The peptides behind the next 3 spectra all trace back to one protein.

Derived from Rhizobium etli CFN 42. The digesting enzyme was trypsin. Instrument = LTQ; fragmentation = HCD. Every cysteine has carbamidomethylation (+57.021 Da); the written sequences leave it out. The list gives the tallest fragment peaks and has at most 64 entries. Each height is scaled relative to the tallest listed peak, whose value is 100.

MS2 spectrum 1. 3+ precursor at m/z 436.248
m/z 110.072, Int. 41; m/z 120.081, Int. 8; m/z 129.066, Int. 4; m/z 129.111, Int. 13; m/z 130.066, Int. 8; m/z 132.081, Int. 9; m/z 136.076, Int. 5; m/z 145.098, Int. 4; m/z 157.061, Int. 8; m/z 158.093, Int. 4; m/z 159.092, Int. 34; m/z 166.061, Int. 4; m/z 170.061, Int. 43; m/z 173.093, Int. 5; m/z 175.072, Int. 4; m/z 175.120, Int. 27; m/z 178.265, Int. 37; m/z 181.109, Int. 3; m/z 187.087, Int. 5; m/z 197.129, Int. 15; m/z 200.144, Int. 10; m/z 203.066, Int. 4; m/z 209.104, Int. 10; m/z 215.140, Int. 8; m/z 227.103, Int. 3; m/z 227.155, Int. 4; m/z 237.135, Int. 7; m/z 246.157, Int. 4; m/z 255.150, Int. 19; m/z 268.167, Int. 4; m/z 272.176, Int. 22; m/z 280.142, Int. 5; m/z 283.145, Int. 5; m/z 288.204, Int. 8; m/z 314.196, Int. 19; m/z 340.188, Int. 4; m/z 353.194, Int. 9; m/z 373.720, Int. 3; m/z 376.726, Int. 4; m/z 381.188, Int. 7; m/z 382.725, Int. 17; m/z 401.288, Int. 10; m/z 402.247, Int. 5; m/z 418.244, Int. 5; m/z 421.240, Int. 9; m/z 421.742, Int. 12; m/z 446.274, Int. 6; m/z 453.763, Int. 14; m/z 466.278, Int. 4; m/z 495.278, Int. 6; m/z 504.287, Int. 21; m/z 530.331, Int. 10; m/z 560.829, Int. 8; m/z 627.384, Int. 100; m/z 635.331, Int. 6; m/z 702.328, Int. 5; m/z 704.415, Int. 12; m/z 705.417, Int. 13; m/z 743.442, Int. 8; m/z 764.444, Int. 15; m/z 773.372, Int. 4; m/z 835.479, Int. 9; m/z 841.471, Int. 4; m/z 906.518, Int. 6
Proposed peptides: {"WLTAAHPEILR": "99%"}
Marked peaks:
175.120 → y1+
288.204 → y2+
401.288 → y3+
530.331 → y4+
627.384 → y5+
314.196 → y5++
764.444 → y6+
382.725 → y6++
835.479 → y7+
418.244 → y7++
906.518 → y8+
453.763 → y8++
504.287 → y9++
560.829 → y10++
158.093 → y1-NH3+
373.720 → y6-H2O++
495.278 → y9-H2O++
272.176 → a2+
145.098 → int(TA-CO)
173.093 → int(TA)
181.109 → int(AH-CO)
197.129 → int(LT-H2O)
209.104 → int(AH)
215.140 → int(LT)
227.103 → int(PE)
280.142 → int(AAH)
340.188 → int(PEI)
381.188 → int(TAAH)
110.072 → H immonium
159.092 → W immonium

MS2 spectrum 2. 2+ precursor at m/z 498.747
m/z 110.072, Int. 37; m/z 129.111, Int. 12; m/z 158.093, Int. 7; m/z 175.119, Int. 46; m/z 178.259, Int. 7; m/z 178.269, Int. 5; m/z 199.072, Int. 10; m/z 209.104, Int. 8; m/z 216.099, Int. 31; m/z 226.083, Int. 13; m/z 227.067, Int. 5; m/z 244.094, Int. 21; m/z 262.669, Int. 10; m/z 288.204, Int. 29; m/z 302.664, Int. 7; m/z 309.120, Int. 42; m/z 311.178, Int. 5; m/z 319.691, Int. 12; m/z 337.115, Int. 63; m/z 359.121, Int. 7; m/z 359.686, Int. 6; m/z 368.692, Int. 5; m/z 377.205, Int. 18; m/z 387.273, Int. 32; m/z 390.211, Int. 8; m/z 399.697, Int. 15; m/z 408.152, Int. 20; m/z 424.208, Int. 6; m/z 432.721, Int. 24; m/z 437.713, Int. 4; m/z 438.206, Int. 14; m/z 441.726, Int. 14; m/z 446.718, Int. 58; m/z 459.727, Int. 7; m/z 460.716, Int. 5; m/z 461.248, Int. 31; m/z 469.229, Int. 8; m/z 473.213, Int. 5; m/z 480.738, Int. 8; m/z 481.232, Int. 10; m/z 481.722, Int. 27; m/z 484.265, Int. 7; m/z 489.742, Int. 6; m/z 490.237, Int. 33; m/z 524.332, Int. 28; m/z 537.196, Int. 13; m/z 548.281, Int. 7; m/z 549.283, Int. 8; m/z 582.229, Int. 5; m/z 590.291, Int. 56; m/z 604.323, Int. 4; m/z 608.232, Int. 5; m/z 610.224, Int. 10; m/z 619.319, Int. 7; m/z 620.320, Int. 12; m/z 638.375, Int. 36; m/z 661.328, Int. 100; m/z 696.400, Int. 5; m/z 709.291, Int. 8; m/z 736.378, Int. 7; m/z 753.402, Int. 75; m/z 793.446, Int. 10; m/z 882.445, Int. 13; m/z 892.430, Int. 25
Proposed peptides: {"NEDNHVIR": "99%"}
Marked peaks:
175.119 → y1+
288.204 → y2+
387.273 → y3+
524.332 → y4+
262.669 → y4++
638.375 → y5+
319.691 → y5++
753.402 → y6+
377.205 → y6++
882.445 → y7+
441.726 → y7++
244.094 → b2+
359.121 → b3+
610.224 → b5+
709.291 → b6+
158.093 → y1-NH3+
311.178 → y5-NH3++
736.378 → y6-NH3+
368.692 → y6-NH3++
432.721 → y7-H2O++
226.083 → b2-H2O+
227.067 → b2-NH3+
216.099 → a2+
582.229 → a5+
489.742 → prec-H2O++
490.237 → prec-NH3++
110.072 → H immonium

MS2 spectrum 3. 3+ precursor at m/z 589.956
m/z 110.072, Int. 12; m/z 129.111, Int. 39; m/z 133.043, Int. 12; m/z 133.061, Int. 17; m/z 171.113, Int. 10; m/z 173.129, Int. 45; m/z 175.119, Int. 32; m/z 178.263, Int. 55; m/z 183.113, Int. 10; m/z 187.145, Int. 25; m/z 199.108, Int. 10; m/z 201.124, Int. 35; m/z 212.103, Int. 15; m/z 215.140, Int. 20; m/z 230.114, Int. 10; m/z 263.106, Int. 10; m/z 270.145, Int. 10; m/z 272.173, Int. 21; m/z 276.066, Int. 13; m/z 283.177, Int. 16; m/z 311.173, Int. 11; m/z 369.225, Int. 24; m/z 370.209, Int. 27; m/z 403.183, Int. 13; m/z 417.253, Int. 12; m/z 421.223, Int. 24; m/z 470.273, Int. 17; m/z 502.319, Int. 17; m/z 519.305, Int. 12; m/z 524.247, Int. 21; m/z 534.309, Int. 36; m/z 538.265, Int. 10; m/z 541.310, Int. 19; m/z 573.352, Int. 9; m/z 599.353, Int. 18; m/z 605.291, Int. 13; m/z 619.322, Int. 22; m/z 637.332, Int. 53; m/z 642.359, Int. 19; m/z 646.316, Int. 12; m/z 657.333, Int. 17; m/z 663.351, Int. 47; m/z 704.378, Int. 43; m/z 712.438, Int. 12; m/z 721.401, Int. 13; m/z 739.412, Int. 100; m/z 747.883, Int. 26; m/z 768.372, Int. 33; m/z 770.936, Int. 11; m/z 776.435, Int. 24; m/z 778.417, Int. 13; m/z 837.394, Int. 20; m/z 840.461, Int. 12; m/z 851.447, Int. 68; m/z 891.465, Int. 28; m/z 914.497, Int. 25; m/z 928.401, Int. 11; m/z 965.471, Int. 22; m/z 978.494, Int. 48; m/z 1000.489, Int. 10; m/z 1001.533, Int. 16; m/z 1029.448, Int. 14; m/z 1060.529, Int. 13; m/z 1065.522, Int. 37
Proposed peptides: {"HGIDTIMCTPTATPPR": "99%"}
Marked peaks:
175.119 → y1+
272.173 → y2+
369.225 → y3+
470.273 → y4+
541.310 → y5+
642.359 → y6+
739.412 → y7+
370.209 → y7++
840.461 → y8+
1000.489 → y9+
212.103 → b4++
524.247 → b5+
637.332 → b6+
768.372 → b7+
928.401 → b8+
1029.448 → b9+
721.401 → y7-H2O+
619.322 → b6-H2O+
270.145 → int(PTA)
110.072 → H immonium
133.043 → C(cam) immonium
Apparently also in the isolation window: LSSDLEIVM(+15.99)R, 2+, precursor 589.81. Ions: b2+ 201.124, b4+ 403.183, y3+ 421.223, y4+ 534.309, y5+ 663.351, y6+ 776.435, y7+ 891.465, y8+ 978.494, y9+ 1065.522

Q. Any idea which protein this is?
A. Beta-galactosidase (lacZ1, Q2K6V9).

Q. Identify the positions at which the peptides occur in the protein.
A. HGIDTIMCTPTATPPR (31-46), WLTAAHPEILR (47-57), NEDNHVIR (453-460).

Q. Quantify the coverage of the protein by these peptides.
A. Sequence coverage is 5% (35 of 661 residues).